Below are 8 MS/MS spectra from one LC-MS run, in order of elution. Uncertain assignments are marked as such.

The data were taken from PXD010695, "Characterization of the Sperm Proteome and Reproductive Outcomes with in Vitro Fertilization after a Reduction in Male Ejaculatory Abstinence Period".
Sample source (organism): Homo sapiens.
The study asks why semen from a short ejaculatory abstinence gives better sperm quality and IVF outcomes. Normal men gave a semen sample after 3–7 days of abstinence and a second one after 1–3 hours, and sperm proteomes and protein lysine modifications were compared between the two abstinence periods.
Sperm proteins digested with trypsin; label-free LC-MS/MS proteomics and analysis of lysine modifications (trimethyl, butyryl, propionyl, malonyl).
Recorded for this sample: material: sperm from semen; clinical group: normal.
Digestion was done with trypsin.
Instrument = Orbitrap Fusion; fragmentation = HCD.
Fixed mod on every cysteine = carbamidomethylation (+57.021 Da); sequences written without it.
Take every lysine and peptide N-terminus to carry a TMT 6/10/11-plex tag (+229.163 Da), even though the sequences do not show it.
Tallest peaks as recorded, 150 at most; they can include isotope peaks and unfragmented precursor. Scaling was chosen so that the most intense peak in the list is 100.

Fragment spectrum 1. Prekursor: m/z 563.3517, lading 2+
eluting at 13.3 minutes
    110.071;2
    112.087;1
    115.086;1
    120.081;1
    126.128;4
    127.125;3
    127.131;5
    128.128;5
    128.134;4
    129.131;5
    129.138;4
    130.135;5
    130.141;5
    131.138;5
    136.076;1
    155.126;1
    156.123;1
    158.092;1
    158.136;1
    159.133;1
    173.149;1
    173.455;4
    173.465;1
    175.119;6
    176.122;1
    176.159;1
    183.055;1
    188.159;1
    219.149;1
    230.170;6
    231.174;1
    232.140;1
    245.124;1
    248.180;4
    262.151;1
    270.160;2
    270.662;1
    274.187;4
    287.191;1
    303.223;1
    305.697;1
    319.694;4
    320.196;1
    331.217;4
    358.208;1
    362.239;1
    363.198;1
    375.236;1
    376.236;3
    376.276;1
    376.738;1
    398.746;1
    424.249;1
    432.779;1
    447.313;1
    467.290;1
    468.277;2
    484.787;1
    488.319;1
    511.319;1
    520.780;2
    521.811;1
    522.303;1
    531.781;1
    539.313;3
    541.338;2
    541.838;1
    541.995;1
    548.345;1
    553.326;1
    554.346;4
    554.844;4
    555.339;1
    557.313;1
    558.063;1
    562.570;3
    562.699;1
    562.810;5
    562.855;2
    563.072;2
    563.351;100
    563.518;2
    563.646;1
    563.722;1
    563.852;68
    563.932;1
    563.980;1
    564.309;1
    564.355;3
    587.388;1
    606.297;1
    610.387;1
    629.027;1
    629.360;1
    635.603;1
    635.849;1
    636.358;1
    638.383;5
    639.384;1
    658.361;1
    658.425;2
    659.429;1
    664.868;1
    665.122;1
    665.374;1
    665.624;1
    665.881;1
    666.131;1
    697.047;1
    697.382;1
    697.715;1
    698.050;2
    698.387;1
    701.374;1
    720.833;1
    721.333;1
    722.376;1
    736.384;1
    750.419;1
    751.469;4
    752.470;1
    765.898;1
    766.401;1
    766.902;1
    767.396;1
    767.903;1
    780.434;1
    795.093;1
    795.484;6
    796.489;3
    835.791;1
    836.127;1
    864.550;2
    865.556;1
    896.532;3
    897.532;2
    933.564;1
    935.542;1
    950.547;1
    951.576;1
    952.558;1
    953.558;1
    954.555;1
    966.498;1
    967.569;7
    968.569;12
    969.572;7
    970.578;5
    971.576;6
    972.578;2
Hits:
1) THAVILSR (confidence 0.99)
Modified residues: only the fixed ones; Precursor error: +1.7 ppm; Share of listed intensity explained: 53%
Ions assigned: 175.12 -> y1, 262.15 -> y2, 375.24 -> y3, 488.32 -> y4, 587.39 -> y5, 658.43 -> y6, 795.48 -> y7, 331.22 -> b1, 468.28 -> b2, 539.31 -> b3, 638.38 -> b4, 319.69 -> b4++, 751.47 -> b5, 376.24 -> b5++, 864.55 -> b6, 432.78 -> b6++, 951.58 -> b7, 158.09 -> y1-NH3, 245.12 -> y2-NH3, 358.21 -> y3-NH3, 933.56 -> b7-H2O, 467.29 -> b7-H2O++, 303.22 -> a1, 511.32 -> a3, 610.39 -> a4, 554.35 -> precursor-H2O++, 563.35 -> precursor++, 110.07 -> H immonium, 112.09 -> R-NH3 immonium, 230.17 -> intact tag, 126.13 -> reporter, 127.13 -> reporter, 127.13 -> reporter, 128.13 -> reporter, 128.13 -> reporter, 129.13 -> reporter, 129.14 -> reporter, 130.14 -> reporter, 130.14 -> reporter, 131.14 -> reporter, 176.12 -> y1 iso1, 231.17 -> intact tag iso1, 320.20 -> b4++ iso1, 376.74 -> b5++ iso1, 554.84 -> precursor-H2O++ iso1, 639.38 -> b4 iso1, 659.43 -> y6 iso1, 752.47 -> b5 iso1, 796.49 -> y7 iso1, 865.56 -> b6 iso1

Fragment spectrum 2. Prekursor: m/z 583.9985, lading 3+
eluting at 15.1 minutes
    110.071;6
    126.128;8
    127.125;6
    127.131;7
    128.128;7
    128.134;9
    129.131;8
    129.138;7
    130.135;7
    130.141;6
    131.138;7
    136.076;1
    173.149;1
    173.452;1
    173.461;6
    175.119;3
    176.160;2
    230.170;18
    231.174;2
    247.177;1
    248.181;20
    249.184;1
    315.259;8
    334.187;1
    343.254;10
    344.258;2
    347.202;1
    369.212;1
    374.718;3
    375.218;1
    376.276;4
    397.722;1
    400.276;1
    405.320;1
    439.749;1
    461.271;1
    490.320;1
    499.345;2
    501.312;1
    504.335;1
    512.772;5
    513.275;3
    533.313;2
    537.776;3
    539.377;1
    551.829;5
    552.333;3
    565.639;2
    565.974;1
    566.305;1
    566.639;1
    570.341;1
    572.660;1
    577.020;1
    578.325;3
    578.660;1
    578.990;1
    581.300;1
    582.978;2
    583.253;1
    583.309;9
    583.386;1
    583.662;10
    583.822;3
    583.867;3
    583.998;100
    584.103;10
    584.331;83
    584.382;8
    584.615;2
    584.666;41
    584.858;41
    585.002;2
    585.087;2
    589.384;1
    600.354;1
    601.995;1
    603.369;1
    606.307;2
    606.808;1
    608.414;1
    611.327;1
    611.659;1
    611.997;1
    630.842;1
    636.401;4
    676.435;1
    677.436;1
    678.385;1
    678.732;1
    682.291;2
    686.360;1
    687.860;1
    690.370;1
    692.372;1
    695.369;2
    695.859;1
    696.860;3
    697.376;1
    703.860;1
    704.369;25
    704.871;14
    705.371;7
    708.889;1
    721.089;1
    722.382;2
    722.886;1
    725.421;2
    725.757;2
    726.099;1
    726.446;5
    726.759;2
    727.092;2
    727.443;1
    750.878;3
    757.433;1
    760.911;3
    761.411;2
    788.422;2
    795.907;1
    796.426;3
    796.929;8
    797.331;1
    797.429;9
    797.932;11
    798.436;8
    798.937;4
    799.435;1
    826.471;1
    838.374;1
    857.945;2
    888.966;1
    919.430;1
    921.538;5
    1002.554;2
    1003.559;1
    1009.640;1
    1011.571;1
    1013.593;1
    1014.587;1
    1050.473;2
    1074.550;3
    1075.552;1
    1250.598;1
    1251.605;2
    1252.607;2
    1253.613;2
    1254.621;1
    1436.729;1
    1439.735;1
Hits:
1) IPVHPNDHVNK with a sodium ion in place of a proton (+21.982 Da); the site is not settled (confidence 0.90)
Ions assigned: 376.28 -> y1, 490.32 -> y2, 589.38 -> y3, 726.45 -> y4, 1074.55 -> y7, 537.78 -> y7++, 606.31 -> y8++, 704.37 -> y10++, 343.25 -> b1, 539.38 -> b3, 676.44 -> b4, 512.77 -> b7++, 581.30 -> b8++, 630.84 -> b9++, 687.86 -> b10++, 695.37 -> y10-H2O++, 695.86 -> y10-NH3++, 315.26 -> a1, 578.33 -> precursor-NH3+++, 584.00 -> precursor+++, 334.19 -> int PVH, 682.29 -> int PVHPND(na), 110.07 -> H immonium, 230.17 -> intact tag, 126.13 -> reporter, 127.13 -> reporter, 127.13 -> reporter, 128.13 -> reporter, 128.13 -> reporter, 129.13 -> reporter, 129.14 -> reporter, 130.14 -> reporter, 130.14 -> reporter, 131.14 -> reporter, 231.17 -> intact tag iso1, 344.26 -> b1 iso1, 513.28 -> b7++ iso1, 578.66 -> precursor-NH3+++ iso1, 578.99 -> precursor-NH3+++ iso2, 584.33 -> precursor+++ iso1, 584.67 -> precursor+++ iso2, 585.00 -> precursor+++ iso3, 606.81 -> y8++ iso1, 677.44 -> b4 iso1, 704.87 -> y10++ iso1, 705.37 -> y10++ iso2, 727.44 -> y4 iso1, 1075.55 -> y7 iso1

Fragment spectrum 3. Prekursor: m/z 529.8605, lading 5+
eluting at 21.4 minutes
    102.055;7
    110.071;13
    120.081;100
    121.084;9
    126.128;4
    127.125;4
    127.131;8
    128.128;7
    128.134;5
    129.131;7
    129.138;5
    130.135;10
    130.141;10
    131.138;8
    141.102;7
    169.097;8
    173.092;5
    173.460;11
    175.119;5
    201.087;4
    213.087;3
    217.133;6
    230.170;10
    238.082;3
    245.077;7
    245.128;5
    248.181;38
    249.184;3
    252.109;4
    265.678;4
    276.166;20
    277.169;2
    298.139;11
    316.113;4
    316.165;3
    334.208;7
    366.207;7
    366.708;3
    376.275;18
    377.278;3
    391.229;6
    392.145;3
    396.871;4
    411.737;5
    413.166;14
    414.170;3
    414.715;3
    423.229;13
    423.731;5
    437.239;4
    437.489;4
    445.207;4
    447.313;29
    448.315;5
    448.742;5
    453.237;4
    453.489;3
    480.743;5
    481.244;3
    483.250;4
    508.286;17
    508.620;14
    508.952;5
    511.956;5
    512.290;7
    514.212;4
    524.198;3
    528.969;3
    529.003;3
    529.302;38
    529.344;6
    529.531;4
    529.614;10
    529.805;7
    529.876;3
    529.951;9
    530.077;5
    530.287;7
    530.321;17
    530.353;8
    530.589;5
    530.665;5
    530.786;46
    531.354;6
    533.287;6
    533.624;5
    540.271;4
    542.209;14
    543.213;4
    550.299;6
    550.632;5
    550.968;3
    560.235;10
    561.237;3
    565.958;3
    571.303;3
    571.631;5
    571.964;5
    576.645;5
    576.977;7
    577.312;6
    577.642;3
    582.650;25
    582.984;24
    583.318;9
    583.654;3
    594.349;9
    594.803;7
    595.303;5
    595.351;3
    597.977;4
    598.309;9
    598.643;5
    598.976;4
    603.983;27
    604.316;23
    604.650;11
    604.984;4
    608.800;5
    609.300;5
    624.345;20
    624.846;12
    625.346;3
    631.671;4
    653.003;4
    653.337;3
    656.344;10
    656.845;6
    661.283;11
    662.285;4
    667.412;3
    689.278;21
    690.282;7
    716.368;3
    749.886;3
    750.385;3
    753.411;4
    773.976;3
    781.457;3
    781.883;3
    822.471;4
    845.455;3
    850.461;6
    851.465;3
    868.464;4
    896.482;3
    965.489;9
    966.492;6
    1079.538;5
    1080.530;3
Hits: unassigned

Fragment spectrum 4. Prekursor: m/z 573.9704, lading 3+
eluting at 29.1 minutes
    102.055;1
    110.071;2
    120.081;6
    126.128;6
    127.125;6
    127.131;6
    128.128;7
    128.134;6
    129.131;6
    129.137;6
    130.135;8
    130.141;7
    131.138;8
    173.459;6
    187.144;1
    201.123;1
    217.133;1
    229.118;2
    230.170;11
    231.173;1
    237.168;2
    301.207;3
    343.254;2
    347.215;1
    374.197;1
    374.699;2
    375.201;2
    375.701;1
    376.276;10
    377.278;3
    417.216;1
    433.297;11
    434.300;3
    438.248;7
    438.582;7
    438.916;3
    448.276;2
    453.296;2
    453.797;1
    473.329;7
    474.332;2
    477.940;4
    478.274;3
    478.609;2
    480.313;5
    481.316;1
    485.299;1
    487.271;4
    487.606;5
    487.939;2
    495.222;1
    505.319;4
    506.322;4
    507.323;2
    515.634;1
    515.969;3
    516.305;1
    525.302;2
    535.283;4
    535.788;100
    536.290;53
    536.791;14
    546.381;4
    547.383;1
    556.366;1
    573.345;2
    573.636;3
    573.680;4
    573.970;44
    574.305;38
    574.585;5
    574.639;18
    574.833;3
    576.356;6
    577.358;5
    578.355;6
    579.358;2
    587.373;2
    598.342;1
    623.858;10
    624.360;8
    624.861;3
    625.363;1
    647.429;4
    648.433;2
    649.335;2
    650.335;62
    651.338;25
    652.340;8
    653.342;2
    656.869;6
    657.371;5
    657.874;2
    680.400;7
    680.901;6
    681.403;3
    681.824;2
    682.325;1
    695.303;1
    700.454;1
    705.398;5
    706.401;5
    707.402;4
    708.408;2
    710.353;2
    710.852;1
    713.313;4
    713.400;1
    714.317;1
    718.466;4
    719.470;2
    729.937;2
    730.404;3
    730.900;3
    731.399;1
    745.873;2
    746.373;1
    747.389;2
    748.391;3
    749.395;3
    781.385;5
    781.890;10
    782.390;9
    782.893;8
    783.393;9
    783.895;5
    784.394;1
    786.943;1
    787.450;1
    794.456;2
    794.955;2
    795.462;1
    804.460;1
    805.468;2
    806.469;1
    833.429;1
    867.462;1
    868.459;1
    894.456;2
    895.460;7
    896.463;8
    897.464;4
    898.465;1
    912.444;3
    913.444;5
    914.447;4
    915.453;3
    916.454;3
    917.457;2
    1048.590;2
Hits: unknown

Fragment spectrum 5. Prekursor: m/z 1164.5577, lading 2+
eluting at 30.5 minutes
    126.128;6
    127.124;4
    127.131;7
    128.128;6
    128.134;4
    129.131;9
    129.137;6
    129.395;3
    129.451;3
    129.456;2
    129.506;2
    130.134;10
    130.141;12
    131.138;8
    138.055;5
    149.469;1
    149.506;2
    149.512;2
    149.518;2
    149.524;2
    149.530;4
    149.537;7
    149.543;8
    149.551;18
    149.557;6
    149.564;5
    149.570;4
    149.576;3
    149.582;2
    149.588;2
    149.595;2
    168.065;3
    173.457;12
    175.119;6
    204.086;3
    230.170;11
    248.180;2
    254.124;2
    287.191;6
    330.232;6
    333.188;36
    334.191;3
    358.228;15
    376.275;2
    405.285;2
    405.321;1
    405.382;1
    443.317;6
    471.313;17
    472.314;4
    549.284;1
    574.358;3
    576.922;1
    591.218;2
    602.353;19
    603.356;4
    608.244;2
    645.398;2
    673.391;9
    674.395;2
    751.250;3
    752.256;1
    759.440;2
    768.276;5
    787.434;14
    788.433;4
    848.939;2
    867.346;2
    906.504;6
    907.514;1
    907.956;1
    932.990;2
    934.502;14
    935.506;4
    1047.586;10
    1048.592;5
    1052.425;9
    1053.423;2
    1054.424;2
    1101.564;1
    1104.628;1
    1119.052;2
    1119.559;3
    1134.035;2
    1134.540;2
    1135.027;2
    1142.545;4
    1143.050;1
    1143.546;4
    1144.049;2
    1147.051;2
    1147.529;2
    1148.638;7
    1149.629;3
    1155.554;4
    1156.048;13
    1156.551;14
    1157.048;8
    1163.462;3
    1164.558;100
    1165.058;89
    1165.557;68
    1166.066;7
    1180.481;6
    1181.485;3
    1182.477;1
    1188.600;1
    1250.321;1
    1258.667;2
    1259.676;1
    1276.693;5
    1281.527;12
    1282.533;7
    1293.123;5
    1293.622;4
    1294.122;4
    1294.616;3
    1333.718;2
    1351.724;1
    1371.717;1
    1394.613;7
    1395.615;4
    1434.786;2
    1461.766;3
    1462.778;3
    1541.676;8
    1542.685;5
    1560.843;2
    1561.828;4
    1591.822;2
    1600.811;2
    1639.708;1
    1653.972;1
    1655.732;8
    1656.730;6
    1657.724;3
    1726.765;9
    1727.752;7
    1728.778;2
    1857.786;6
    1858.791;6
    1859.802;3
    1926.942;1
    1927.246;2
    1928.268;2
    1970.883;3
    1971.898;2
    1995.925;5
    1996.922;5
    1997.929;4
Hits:
1) GALMANFLTQGQVCCN(deam)GTR (confidence 0.99)
Modified residues: deamidation on N16; Precursor error: -0.6 ppm; Share of listed intensity explained: 79%
Ions assigned: 175.12 -> y1, 333.19 -> y3, 608.24 -> y5, 768.28 -> y6, 867.35 -> y7, 1052.43 -> y9, 1180.48 -> y10, 1281.53 -> y11, 1394.61 -> y12, 1541.68 -> y13, 1655.73 -> y14, 1726.77 -> y15, 1857.79 -> y16, 1970.88 -> y17, 287.19 -> b1, 358.23 -> b2, 471.31 -> b3, 602.35 -> b4, 673.39 -> b5, 787.43 -> b6, 934.50 -> b7, 1047.59 -> b8, 1148.64 -> b9, 1276.69 -> b10, 1333.72 -> b11, 1461.77 -> b12, 1560.84 -> b13, 1995.93 -> b16, 591.22 -> y5-NH3, 751.25 -> y6-NH3, 330.23 -> a2, 443.32 -> a3, 574.36 -> a4, 645.40 -> a5, 759.44 -> a6, 906.50 -> a7, 1155.55 -> precursor-H2O++, 1156.05 -> precursor-NH3++, 1164.56 -> precursor++, 230.17 -> intact tag, 126.13 -> reporter, 127.12 -> reporter, 127.13 -> reporter, 128.13 -> reporter, 128.13 -> reporter, 129.13 -> reporter, 129.14 -> reporter, 130.13 -> reporter, 130.14 -> reporter, 131.14 -> reporter, 334.19 -> y3 iso1, 472.31 -> b3 iso1, 603.36 -> b4 iso1, 674.40 -> b5 iso1, 752.26 -> y6-NH3 iso1, 788.43 -> b6 iso1, 907.51 -> a7 iso1, 935.51 -> b7 iso1, 1048.59 -> b8 iso1, 1053.42 -> y9 iso1, 1054.42 -> y9 iso2, 1156.55 -> precursor-NH3++ iso1, 1157.05 -> precursor-NH3++ iso2, 1165.06 -> precursor++ iso1, 1165.56 -> precursor++ iso2, 1166.07 -> precursor++ iso3, 1181.49 -> y10 iso1, 1282.53 -> y11 iso1, 1395.62 -> y12 iso1, 1462.78 -> b12 iso1, 1542.69 -> y13 iso1, 1656.73 -> y14 iso1, 1657.72 -> y14 iso2, 1858.79 -> y16 iso1, 1859.80 -> y16 iso2, 1971.90 -> y17 iso1, 1996.92 -> b16 iso1, 1997.93 -> b16 iso2

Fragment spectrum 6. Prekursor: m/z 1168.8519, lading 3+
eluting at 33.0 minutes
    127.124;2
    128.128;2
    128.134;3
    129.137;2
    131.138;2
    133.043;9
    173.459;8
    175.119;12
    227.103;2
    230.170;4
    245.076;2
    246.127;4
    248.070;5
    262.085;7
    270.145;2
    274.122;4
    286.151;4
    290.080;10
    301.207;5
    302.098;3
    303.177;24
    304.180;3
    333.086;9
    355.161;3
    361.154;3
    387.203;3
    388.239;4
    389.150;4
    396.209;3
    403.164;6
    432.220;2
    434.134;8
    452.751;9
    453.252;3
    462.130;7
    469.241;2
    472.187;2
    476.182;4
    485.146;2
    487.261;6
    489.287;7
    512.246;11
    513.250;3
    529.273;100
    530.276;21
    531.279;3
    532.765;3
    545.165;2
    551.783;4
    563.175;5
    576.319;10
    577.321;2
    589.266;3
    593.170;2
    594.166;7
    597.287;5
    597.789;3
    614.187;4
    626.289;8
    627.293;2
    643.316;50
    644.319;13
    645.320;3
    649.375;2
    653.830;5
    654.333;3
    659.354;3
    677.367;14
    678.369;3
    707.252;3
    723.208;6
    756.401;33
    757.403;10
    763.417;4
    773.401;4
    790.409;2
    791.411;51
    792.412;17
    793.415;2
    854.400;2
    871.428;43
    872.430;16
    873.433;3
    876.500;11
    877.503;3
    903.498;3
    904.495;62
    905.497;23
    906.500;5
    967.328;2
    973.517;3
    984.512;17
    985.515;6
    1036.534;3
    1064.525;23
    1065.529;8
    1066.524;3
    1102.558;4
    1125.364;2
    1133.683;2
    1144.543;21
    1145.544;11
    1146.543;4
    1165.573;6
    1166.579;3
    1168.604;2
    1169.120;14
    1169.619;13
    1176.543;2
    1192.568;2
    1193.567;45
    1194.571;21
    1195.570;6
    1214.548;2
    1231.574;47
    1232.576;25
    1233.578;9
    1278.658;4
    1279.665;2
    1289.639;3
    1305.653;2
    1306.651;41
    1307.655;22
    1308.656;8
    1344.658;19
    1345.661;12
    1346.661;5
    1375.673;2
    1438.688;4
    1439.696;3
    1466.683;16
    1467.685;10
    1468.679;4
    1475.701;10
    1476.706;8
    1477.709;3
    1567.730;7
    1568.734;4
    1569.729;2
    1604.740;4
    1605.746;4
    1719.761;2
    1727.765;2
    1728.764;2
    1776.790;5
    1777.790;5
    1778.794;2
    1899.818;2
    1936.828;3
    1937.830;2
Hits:
1) ASTSTNICELCTCGDEMLSCIDLNPEQR selected as M+1 (confidence 0.99)
Modified residues: only the fixed ones; Share of listed intensity explained: 89%
Ions assigned: 175.12 -> y1, 303.18 -> y2, 432.22 -> y3, 529.27 -> y4, 643.32 -> y5, 756.40 -> y6, 871.43 -> y7, 984.51 -> y8, 1144.54 -> y9, 1231.57 -> y10, 1344.66 -> y11, 1475.70 -> y12, 1604.74 -> y13, 1719.76 -> y14, 1776.79 -> y15, 1936.83 -> y16, 301.21 -> b1, 388.24 -> b2, 489.29 -> b3, 576.32 -> b4, 677.37 -> b5, 791.41 -> b6, 904.50 -> b7, 1064.53 -> b8, 1193.57 -> b9, 1306.65 -> b10, 1466.68 -> b11, 1567.73 -> b12, 1727.77 -> b13, 1899.82 -> b15, 286.15 -> y2-NH3, 512.25 -> y4-NH3, 626.29 -> y5-NH3, 854.40 -> y7-NH3, 1214.55 -> y10-NH3, 659.35 -> b5-H2O, 773.40 -> b6-H2O, 1176.54 -> b9-NH3, 649.38 -> a5, 763.42 -> a6, 876.50 -> a7, 1036.53 -> a8, 1165.57 -> a9, 1278.66 -> a10, 1438.69 -> a11, 227.10 -> int PE, 245.08 -> int DE, 246.13 -> int IC-CO, 248.07 -> int SC, 262.09 -> int CT, 274.12 -> int IC, 290.08 -> int CE, 302.10 -> int GDE, 333.09 -> int CGD, 355.16 -> int PEQ, 361.15 -> int LSC, 389.15 -> int CID, 403.16 -> int ICE, 434.13 -> int TCGD, 462.13 -> int CGDE, 476.18 -> int SCID, 133.04 -> C(cam) immonium, 230.17 -> intact tag, 127.12 -> reporter, 128.13 -> reporter, 128.13 -> reporter, 129.14 -> reporter, 131.14 -> reporter, 304.18 -> y2 iso1, 513.25 -> y4-NH3 iso1, 530.28 -> y4 iso1, 531.28 -> y4 iso2, 577.32 -> b4 iso1, 627.29 -> y5-NH3 iso1, 644.32 -> y5 iso1, 645.32 -> y5 iso2, 678.37 -> b5 iso1, 757.40 -> y6 iso1, 792.41 -> b6 iso1, 793.42 -> b6 iso2, 872.43 -> y7 iso1, 873.43 -> y7 iso2, 877.50 -> a7 iso1, 905.50 -> b7 iso1, 906.50 -> b7 iso2, 985.52 -> y8 iso1, 1065.53 -> b8 iso1, 1066.52 -> b8 iso2, 1145.54 -> y9 iso1, 1146.54 -> y9 iso2, 1166.58 -> a9 iso1, 1194.57 -> b9 iso1, 1195.57 -> b9 iso2, 1232.58 -> y10 iso1, 1233.58 -> y10 iso2, 1279.67 -> a10 iso1, 1307.66 -> b10 iso1, 1308.66 -> b10 iso2, 1345.66 -> y11 iso1, 1346.66 -> y11 iso2, 1439.70 -> a11 iso1, 1467.69 -> b11 iso1, 1468.68 -> b11 iso2, 1476.71 -> y12 iso1, 1477.71 -> y12 iso2, 1568.73 -> b12 iso1, 1569.73 -> b12 iso2, 1605.75 -> y13 iso1, 1728.76 -> b13 iso1, 1777.79 -> y15 iso1, 1778.79 -> y15 iso2, 1937.83 -> y16 iso1

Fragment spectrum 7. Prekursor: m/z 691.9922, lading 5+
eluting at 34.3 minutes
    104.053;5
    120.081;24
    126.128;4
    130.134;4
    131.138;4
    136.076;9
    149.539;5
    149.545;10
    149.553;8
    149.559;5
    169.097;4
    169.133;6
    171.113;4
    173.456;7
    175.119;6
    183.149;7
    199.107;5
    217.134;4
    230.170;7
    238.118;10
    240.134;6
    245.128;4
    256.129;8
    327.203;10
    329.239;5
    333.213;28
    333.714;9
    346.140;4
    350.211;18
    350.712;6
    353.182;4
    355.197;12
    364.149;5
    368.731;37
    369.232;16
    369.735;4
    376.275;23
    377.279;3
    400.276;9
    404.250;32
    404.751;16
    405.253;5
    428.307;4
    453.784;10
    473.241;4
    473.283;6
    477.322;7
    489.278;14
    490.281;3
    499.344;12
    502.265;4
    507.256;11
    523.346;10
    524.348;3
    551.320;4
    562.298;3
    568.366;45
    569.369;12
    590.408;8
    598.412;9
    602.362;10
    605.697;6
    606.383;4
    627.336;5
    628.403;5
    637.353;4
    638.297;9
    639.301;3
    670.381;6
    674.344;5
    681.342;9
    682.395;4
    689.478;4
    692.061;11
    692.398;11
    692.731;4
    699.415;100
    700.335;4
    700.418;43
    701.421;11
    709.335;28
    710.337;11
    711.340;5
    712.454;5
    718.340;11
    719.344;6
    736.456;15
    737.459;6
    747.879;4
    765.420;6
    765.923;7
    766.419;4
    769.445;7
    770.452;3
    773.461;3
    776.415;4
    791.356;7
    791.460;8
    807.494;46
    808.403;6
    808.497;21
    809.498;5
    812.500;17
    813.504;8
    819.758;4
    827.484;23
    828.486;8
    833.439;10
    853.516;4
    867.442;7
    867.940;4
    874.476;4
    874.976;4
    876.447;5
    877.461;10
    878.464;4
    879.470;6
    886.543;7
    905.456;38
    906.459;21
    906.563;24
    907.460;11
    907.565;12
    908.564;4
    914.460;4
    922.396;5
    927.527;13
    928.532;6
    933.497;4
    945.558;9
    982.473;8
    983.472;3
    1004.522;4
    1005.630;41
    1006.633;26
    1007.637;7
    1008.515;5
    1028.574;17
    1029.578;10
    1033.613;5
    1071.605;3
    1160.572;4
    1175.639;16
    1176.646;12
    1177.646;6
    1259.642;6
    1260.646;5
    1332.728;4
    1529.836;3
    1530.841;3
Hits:
1) VAPAPAAVVPPTGPGM(ox)APVPTGVFTDIPISNIR selected as M+1 (confidence 0.55)
2) VAPAPAAVVPPTGP(ox)GMAPVPTGVFTDIPISNIR selected as M+1 (confidence 0.25)
3) other (confidence 0.20)
Too few site-determining ions to place the modification firmly.
Ions assigned for the first candidate: 175.12 -> y1, 489.28 -> y4, 602.36 -> y5, 699.42 -> y6, 350.21 -> y6++, 812.50 -> y7, 927.53 -> y8, 1028.57 -> y9, 1175.64 -> y10, 1529.84 -> y14, 765.42 -> y14++, 329.24 -> b1, 400.28 -> b2, 568.37 -> b4, 736.46 -> b6, 807.49 -> b7, 906.56 -> b8, 1005.63 -> b9, 682.40 -> y6-NH3, 238.12 -> int PTG-H2O, 240.13 -> int APA, 256.13 -> int PTG, 346.14 -> int FTD-H2O, 353.18 -> int PPTG, 355.20 -> int VPTG, 364.15 -> int FTD, 502.27 -> int PTGVF, 507.26 -> int PPTGPG, 551.32 -> int PVPTGV, 104.05 -> M immonium, 120.08 -> F immonium, 230.17 -> intact tag, 126.13 -> reporter, 130.13 -> reporter, 131.14 -> reporter, 350.71 -> y6++ iso1, 490.28 -> y4 iso1, 569.37 -> b4 iso1, 700.42 -> y6 iso1, 701.42 -> y6 iso2, 737.46 -> b6 iso1, 765.92 -> y14++ iso1, 766.42 -> y14++ iso2, 808.50 -> b7 iso1, 809.50 -> b7 iso2, 813.50 -> y7 iso1, 907.57 -> b8 iso1, 908.56 -> b8 iso2, 928.53 -> y8 iso1, 1006.63 -> b9 iso1, 1007.64 -> b9 iso2, 1029.58 -> y9 iso1, 1176.65 -> y10 iso1, 1177.65 -> y10 iso2, 1530.84 -> y14 iso1

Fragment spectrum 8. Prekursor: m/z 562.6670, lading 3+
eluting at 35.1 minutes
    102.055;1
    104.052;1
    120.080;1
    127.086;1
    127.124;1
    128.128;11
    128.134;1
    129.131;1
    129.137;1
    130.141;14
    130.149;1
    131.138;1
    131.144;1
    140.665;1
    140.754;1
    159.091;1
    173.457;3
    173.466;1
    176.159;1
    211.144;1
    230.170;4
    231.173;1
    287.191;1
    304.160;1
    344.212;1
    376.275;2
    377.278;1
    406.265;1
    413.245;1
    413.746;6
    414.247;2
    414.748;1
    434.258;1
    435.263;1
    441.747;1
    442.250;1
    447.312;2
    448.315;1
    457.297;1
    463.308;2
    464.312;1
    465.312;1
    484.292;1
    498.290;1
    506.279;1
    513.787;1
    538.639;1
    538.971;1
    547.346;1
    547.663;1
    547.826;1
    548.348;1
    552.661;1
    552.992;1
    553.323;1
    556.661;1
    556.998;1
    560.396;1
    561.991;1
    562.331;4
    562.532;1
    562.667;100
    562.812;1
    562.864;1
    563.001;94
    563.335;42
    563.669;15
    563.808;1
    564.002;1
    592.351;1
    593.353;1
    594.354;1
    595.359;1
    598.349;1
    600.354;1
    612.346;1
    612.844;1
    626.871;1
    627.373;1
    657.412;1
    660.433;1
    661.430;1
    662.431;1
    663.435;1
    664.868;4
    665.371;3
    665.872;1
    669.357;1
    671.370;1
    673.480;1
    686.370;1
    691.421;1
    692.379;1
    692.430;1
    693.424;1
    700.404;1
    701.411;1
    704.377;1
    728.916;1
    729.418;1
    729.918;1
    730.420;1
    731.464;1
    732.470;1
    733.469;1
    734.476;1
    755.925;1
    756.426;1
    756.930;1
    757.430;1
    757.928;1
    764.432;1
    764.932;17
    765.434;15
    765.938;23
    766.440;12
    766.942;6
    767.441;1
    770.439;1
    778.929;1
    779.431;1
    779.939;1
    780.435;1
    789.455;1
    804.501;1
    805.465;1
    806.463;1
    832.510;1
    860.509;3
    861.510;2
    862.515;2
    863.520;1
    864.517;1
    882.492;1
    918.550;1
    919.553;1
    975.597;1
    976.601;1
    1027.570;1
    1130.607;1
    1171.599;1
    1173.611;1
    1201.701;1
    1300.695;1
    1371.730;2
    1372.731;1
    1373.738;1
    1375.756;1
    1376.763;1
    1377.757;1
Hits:
1) GFIIAEIVESK with a sodium ion in place of a proton (+21.982 Da) (unlocalised) (confidence 0.40)
2) other (confidence 0.60)
Ions assigned: 376.28 -> y1, 463.31 -> y2, 592.35 -> y3, 691.42 -> y4, 804.50 -> y5, 513.79 -> y7++, 626.87 -> y9++, 700.40 -> y10++, 287.19 -> b1, 434.26 -> b2, 547.35 -> b3, 660.43 -> b4, 731.46 -> b5, 882.49 -> b6, 406.27 -> a2, 556.66 -> precursor-H2O+++, 562.67 -> precursor+++, 102.06 -> E immonium, 120.08 -> F immonium, 230.17 -> intact tag, 127.12 -> reporter, 128.13 -> reporter, 128.13 -> reporter, 129.13 -> reporter, 129.14 -> reporter, 130.14 -> reporter, 131.14 -> reporter, 131.14 -> reporter, 231.17 -> intact tag iso1, 377.28 -> y1 iso1, 435.26 -> b2 iso1, 464.31 -> y2 iso1, 465.31 -> y2 iso2, 548.35 -> b3 iso1, 557.00 -> precursor-H2O+++ iso1, 563.00 -> precursor+++ iso1, 563.34 -> precursor+++ iso2, 563.67 -> precursor+++ iso3, 627.37 -> y9++ iso1, 661.43 -> b4 iso1, 662.43 -> b4 iso2, 663.44 -> b4 iso3, 692.43 -> y4 iso1, 732.47 -> b5 iso1, 733.47 -> b5 iso2, 734.48 -> b5 iso3